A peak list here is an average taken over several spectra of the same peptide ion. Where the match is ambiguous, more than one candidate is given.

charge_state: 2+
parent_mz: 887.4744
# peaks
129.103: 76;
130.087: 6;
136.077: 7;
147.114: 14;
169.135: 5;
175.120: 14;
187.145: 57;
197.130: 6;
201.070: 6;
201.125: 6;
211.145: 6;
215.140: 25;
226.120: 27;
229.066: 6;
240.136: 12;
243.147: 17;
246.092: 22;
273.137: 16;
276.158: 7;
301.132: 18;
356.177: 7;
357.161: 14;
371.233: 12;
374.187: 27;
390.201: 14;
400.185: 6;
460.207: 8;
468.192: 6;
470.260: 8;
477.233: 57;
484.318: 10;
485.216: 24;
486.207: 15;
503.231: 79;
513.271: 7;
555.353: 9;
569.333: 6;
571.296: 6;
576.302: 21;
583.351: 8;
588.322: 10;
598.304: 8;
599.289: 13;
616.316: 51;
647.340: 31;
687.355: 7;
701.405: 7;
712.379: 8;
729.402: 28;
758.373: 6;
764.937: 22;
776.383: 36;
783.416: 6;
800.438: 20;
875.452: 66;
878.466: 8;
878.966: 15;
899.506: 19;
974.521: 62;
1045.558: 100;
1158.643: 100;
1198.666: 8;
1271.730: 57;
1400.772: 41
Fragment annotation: 147.114 -> y1; 276.158 -> y2; 390.201 -> y3; 477.233 -> y4; 576.302 -> y5; 647.340 -> y6; 776.383 -> y7; 875.452 -> y8; 974.521 -> y9; 1045.558 -> y10; 1158.643 -> y11; 1271.730 -> y12; 1400.772 -> y13; 764.937 -> y14^2; 246.092 -> b2; 374.187 -> b3; 503.231 -> b4; 616.316 -> b5; 729.402 -> b6; 800.438 -> b7; 899.506 -> b8; 1198.666 -> b11; 129.103 -> y1-18; 130.087 -> y1-17; 460.207 -> y4-17; 758.373 -> y7-18; 229.066 -> b2-17; 356.177 -> b3-18; 357.161 -> b3-17; 485.216 -> b4-18; 486.207 -> b4-17; 598.304 -> b5-18; 599.289 -> b5-17; 712.379 -> b6-17; 783.416 -> b7-17; 588.322 -> a5; 701.405 -> a6; 878.966 -> parent-17^2; 243.147 -> int(NK); 371.233 -> int(KEI); 484.318 -> int(KEIL)
Possible sequences:
#1 MNKEILAVVEAVSNEK (0.99)
PTMs: none; Chemical formula: C76H132N20O26S; Species: Escherichia coli; Residues the ladder does not order: M1-N2

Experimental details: The sample comes from Escherichia coli. Fragmented using HCD.